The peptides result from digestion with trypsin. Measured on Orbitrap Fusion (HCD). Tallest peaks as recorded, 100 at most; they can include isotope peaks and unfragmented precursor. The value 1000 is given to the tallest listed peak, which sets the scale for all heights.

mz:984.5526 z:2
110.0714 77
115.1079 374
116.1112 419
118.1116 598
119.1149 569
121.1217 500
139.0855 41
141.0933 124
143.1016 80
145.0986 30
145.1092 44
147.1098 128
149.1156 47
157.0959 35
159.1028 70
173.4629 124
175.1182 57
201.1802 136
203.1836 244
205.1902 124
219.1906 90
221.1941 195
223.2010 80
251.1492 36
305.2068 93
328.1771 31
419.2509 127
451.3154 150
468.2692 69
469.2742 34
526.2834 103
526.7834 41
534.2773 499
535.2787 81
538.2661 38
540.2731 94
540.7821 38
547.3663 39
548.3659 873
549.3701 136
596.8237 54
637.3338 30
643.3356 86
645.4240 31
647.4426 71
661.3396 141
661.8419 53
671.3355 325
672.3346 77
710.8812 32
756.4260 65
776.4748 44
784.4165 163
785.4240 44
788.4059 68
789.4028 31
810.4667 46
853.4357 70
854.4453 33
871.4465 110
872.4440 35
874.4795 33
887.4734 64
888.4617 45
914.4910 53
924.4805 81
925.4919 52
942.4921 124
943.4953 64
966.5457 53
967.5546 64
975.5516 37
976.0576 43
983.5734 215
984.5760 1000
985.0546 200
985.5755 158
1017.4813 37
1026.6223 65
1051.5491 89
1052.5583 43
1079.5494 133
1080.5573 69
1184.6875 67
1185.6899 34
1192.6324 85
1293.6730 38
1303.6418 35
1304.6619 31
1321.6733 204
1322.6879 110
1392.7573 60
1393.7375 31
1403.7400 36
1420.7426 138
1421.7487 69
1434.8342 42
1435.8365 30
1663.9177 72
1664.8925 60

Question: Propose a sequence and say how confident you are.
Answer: [+304.2054]-NDHISAHLEVPK[+304.2054] (0.99)

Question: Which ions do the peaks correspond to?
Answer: 110.0714 [immonium H], 115.1079 [reporter], 116.1112 [reporter], 118.1116 [reporter], 119.1149 [reporter], 121.1217 [reporter], 251.1492 [internal-HI], 419.2509 [b1], 451.3154 [y1], 534.2773 [b2], 535.2787 [b2 13C], 540.2731 [b7++], 548.3659 [y2], 549.3701 [y2 13C], 596.8237 [b8++], 643.3356 [a3], 647.4426 [y3], 661.3396 [b9++], 661.8419 [b9++ 13C], 671.3355 [b3], 672.3346 [b3 13C], 710.8812 [b10++], 756.4260 [a4], 776.4748 [y4], 784.4165 [b4], 785.4240 [b4 13C], 853.4357 [b5-H2O], 854.4453 [b5-H2O 13C], 871.4465 [b5], 872.4440 [b5 13C], 914.4910 [a6], 924.4805 [b6-H2O], 925.4919 [b6-H2O 13C], 942.4921 [b6], 943.4953 [b6 13C], 975.5516 [precursor-H2O++], 976.0576 [precursor-H2O++ 13C], 1026.6223 [y6], 1051.5491 [a7], 1052.5583 [a7 13C], 1079.5494 [b7], 1080.5573 [b7 13C], 1184.6875 [y8], 1185.6899 [y8 13C], 1192.6324 [b8], 1293.6730 [a9], 1303.6418 [b9-H2O], 1304.6619 [b9-NH3], 1321.6733 [b9], 1322.6879 [b9 13C], 1403.7400 [b10-NH3], 1420.7426 [b10], 1421.7487 [b10 13C], 1434.8342 [y10], 1435.8365 [y10 13C]

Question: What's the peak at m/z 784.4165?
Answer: The ion b4 gives the peak at m/z 784.4165; it corresponds to the first 4 residues (NDHI), charge 1+.

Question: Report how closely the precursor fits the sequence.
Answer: Calc. m/z 984.5598, error -7.3 ppm.

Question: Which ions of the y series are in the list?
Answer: y1, y2, y3, y4, y6, y8 and y10.